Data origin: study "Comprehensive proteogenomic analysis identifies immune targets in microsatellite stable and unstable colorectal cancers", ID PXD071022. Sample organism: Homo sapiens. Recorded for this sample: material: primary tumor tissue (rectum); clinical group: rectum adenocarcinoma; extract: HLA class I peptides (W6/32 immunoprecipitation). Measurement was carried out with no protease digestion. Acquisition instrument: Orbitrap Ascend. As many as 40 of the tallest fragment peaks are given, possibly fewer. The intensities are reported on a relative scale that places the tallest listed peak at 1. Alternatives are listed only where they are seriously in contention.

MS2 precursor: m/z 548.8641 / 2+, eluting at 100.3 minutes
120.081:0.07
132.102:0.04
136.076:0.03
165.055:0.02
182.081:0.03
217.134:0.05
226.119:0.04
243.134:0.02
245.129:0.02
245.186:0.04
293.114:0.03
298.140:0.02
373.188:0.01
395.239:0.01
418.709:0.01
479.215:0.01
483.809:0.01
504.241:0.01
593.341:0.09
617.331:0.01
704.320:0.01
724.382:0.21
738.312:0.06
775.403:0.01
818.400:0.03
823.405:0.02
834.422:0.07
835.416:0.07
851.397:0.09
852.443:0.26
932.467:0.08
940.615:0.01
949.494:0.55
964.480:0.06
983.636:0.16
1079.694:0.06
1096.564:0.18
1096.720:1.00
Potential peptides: no reliable match
Observed mass: 1095.714 Da